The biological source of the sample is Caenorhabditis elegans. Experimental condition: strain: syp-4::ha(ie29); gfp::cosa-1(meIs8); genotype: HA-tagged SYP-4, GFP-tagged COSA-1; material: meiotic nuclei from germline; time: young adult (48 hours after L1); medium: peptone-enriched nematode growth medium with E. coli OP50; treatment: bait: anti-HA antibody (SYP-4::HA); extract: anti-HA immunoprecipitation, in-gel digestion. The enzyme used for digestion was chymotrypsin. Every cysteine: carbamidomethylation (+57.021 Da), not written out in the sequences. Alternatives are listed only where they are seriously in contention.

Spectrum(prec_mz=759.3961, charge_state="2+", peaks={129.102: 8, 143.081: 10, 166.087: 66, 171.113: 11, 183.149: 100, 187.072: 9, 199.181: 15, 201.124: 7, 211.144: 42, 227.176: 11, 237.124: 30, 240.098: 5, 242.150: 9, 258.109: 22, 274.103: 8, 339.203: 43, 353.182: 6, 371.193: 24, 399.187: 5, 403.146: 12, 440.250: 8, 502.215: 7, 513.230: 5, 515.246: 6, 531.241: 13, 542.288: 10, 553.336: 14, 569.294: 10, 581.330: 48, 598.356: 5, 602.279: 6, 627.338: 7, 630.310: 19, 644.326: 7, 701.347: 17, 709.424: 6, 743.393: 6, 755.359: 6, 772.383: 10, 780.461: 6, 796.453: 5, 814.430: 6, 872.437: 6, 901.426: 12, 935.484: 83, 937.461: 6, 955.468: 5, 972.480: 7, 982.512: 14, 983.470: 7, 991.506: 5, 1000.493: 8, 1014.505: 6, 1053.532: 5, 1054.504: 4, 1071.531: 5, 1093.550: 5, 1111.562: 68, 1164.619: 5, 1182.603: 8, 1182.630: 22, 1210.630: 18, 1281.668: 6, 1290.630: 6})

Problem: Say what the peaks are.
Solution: 143.081 internal-AA; 166.087 y1; 171.113 internal-VA; 183.149 a2; 187.072 internal-GE; 211.144 b2; 237.124 y2; 240.098 internal-QE-H2O; 242.150 internal-IQ; 258.109 internal-QE; 274.103 internal-SGE; 339.203 b3; 353.182 internal-IQE-H2O; 371.193 internal-IQE; 403.146 internal-SGEE; 553.336 a5; 581.330 b5; 709.424 b6; 796.453 b7; 937.461 y9; 982.512 b9; 1093.550 b10-H2O; 1111.562 b10; 1182.630 a11; 1210.630 b11; 1281.668 b12; 1290.630 y12-NH3

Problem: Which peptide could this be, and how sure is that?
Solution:
1) PIQEIKSGEEVAAF (very strong)

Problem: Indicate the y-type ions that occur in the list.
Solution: y1, y2 and y9.

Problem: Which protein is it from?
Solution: Glutaredoxin 3 (glrx-3, H2KZJ5), residues 2 to 15.